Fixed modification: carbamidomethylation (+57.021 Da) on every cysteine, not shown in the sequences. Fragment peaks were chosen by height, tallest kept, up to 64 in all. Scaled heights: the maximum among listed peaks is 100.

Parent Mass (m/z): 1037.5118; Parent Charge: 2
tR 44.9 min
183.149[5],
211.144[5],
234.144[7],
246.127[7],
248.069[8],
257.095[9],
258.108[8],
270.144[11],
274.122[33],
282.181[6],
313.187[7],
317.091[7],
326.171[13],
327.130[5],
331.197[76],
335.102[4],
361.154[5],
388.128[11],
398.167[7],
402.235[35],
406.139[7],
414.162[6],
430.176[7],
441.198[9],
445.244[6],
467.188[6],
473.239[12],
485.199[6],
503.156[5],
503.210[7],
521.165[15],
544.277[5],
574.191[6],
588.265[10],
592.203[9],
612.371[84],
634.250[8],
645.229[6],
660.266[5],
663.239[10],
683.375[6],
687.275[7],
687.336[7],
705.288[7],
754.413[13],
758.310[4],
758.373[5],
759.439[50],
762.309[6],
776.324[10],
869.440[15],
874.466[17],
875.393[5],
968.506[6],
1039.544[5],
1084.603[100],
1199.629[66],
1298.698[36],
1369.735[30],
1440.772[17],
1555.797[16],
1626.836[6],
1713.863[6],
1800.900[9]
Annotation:
PI-28 internal	183.149
PI internal	211.144
y2	234.144
a2	246.127
CS internal	248.069
ADA internal	258.108
b2	274.122
PIA internal	282.181
y3-18	313.187
CSS-18 internal	317.091
DPI internal	326.171
y3	331.197
CSS internal	335.102
b3	361.154
y4	402.235
CSSA internal	406.139
b4-18	430.176
DPID internal	441.198
PIDF internal	473.239
y6	612.371
b6	634.250
PIDFPI internal	683.375
b7-18	687.275
b7	705.288
b8-18	758.310
y7	759.439
b8	776.324
y8	874.466
b9	875.393
y10	1084.603
y11	1199.629
y12	1298.698
y13	1369.735
y14	1440.772
y15	1555.797
y16	1626.836
y17	1713.863
y18	1800.900
Suggested sequence: ICSSADAAVDPIDFPIAPSK (99%)
Elemental formula: C91H144N22O31S
Error: +0.1 ppm
Source protein: acetyl-CoA C-acetyltransferase (CTHT_0034340, G0S665)

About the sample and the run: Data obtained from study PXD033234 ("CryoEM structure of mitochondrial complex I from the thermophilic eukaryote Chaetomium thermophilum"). The origin of the sample is Thermochaetoides thermophila. Conditions of this sample: material: purified mitochondrial complex I. Proteins were cut into peptides with trypsin. Mass spectrometer: Orbitrap Fusion Lumos. Fragmentation method: HCD.